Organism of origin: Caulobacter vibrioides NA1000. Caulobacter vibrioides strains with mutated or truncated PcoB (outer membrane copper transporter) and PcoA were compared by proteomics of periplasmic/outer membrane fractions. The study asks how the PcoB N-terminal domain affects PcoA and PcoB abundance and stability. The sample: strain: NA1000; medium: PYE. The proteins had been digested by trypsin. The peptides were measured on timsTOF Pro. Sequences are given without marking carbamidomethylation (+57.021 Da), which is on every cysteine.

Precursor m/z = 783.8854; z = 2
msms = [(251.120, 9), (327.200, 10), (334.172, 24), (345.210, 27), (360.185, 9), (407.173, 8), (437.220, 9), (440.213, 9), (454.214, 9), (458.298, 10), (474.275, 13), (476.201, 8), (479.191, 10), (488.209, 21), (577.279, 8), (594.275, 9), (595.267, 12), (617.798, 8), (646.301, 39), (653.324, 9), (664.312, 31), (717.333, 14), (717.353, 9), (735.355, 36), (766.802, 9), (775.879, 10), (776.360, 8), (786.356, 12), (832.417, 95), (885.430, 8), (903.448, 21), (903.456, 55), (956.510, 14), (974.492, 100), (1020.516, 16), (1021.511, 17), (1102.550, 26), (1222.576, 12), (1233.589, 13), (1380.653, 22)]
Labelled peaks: 327.20 -> y3-H2O, 334.17 -> b3, 345.21 -> y3, 407.17 -> int(FMQ), 646.30 -> b6-H2O, 664.31 -> b6, 717.33 -> b7-H2O, 717.35 -> y7-H2O, 735.36 -> b7, 832.42 -> b8, 885.43 -> y9-H2O, 903.46 -> y9, 974.49 -> y10, 1102.55 -> y11, 1222.58 -> b12, 1233.59 -> y12, 1380.65 -> y13
Likeliest peptide: SVFMQAAPFDGAPTK, very strong, 99%
Mods: none | Chemical formula: C71H107N17O21S | Error: +0.9 ppm | Matched intensity: 67% | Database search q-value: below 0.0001 | Protein's organism: Caulobacter vibrioides | Observed mass: 1565.756 Da